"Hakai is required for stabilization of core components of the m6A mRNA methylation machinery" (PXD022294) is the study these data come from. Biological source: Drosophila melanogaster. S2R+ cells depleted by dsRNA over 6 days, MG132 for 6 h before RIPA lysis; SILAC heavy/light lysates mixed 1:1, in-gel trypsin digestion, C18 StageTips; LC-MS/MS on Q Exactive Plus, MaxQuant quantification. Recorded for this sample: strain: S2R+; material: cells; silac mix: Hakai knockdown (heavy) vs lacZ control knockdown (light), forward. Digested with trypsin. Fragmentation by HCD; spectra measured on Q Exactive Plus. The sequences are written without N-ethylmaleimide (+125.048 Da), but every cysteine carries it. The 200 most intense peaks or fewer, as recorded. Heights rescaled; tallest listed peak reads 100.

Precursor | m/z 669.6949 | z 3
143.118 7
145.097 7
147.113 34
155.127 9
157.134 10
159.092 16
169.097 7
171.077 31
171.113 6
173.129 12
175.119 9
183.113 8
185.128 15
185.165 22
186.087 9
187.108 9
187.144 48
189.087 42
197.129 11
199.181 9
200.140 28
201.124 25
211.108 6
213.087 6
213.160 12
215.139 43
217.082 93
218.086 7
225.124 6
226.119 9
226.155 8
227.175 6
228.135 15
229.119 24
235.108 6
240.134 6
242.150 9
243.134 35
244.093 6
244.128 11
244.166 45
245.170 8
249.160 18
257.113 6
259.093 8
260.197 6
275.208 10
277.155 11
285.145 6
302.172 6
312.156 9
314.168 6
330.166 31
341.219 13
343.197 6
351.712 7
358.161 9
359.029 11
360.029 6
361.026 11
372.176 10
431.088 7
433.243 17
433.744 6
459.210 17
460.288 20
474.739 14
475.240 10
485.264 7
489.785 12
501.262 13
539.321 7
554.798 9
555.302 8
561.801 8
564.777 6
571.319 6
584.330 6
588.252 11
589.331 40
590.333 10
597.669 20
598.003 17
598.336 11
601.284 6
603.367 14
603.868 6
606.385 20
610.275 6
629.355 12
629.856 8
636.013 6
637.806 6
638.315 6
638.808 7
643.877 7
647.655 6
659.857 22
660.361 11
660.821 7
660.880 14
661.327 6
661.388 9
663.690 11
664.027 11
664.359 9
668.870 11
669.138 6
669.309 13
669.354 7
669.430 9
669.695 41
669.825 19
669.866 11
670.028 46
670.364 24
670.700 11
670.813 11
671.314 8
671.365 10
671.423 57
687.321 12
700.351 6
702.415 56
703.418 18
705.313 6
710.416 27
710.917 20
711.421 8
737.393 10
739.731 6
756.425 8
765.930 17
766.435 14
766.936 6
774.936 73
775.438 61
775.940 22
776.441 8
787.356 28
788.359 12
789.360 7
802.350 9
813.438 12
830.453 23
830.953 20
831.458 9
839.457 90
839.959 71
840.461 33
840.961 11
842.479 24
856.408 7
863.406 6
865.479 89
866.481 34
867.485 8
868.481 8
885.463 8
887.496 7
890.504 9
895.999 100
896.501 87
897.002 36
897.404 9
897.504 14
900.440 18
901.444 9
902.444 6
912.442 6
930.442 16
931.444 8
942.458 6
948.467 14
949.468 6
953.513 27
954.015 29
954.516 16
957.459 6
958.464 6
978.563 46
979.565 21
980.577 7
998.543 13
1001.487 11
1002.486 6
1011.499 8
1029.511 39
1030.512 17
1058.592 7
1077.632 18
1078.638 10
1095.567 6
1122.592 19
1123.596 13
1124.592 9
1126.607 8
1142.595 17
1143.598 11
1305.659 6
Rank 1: TDLEEVDKVLYLENAKK 0.99
Mods: none
Elemental formula: C89H147N21O31
Error: +2.8 ppm
Cleavages seen: 15 of 16
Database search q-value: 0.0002
From protein: RING finger protein unkempt (unk, Q86B79)
Location: 539-555
Organism: Drosophila melanogaster
Observed mass: 2006.063 Da
Identified fragments: y1 at 147.11, y2 at 275.21, y4 at 460.29, y5 at 589.33, y6 at 702.42, y6^2 at 351.71, y7 at 865.48, y7^2 at 433.24, y8 at 978.56, y8^2 at 489.79, y9 at 1077.63, y9^2 at 539.32, y10^2 at 603.37, y11^2 at 660.88, y12^2 at 710.42, y13^2 at 774.94, y14^2 at 839.46, y15^2 at 896.00, y15^3 at 597.67, y16^2 at 953.51, y16^3 at 636.01, b2 at 217.08, b3 at 330.17, b4 at 459.21, b5 at 588.25, b6 at 687.32, b7 at 802.35, b8 at 930.44, b9 at 1029.51, b10 at 1142.60, b11 at 1305.66, y5-H2O at 571.32, y6-NH3^2 at 343.20, y13-H2O^2 at 765.93, y14-H2O^2 at 830.45, b3-H2O at 312.16, b9-H2O at 1011.50, a2 at 189.09, a3 at 302.17, a8 at 902.44, parent-H2O^3 at 663.69, parent^3 at 669.70, internal VL-CO at 185.17, internal NA at 186.09, internal AK at 200.14, internal DL-CO at 201.12, internal VL at 213.16, internal LE-CO at 215.14, internal LE-H2O at 225.12, internal DL at 229.12, internal LE at 243.13, internal EN at 244.09, internal DK at 244.13, internal LY-CO at 249.16, internal EE at 259.09, internal LY at 277.16, internal DLE at 358.16, internal LEE at 372.18, b2+i at 218.09, y7^2+i at 433.74, y5+i at 590.33, y15^3+i at 598.00, y15^3+2i at 598.34, y10^2+i at 603.87, parent-H2O^3+i at 664.03, parent-H2O^3+2i at 664.36, parent^3+i at 670.03, parent^3+2i at 670.36, parent^3+3i at 670.70, y6+i at 703.42, y12^2+i at 710.92, y12^2+2i at 711.42, y13-H2O^2+i at 766.44, y13-H2O^2+2i at 766.94, y13^2+i at 775.44, y13^2+2i at 775.94, y13^2+3i at 776.44, y14-H2O^2+i at 830.95, y14-H2O^2+2i at 831.46, y14^2+i at 839.96, y14^2+2i at 840.46, y14^2+3i at 840.96, y7+i at 866.48, y7+2i at 867.49, y7+3i at 868.48, y15^2+i at 896.50, y15^2+2i at 897.00, y15^2+3i at 897.50, b8+i at 931.44, y16^2+i at 954.02, y16^2+2i at 954.52, y8+i at 979.57, y8+2i at 980.58, b9+i at 1030.51, y9+i at 1078.64, b10+i at 1143.60